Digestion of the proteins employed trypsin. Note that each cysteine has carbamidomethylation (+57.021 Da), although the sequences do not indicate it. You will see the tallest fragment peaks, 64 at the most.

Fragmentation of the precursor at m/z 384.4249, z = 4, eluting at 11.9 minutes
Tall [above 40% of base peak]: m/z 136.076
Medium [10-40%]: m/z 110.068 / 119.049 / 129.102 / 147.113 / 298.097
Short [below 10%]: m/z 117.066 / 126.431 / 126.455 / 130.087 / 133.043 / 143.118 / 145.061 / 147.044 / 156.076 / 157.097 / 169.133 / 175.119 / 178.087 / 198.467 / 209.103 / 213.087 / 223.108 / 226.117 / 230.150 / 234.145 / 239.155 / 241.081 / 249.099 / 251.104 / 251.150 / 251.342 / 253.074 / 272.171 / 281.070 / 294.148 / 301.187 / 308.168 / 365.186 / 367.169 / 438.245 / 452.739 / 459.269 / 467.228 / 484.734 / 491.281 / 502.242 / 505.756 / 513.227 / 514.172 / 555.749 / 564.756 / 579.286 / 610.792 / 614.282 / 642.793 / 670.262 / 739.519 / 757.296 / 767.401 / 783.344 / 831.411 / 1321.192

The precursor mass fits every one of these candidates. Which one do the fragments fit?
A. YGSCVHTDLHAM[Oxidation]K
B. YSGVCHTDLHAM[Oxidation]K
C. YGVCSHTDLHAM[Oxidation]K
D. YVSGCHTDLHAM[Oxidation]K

The peptide is YSGVCHTDLHAM[Oxidation]K (B).

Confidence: secure
Peaks accounted for:
immonium Y 136.08
y1-H2O 129.10
int. CH 298.10
y1 147.11
a2 223.11
y3 365.19
y1-NH3 130.09
y3-CH4SO 301.19
immonium C(cam) 133.04
y5^2 308.17
y7 831.41
y4 502.24
int. CHTD 514.17
int. SG-CO 117.07
int. LH 251.15
y7-CH4SO 767.40
int. SG 145.06
y2 294.15
y2-CH4SO 230.15
y4-CH4SO 438.25
y11-CH4SO^2 610.79
y9-H2O^2 555.75
y11^2 642.79
y9^2 564.76
b2 251.10
int. GV 157.10
y10^2 614.28
y8^2 484.73
int. HA 209.10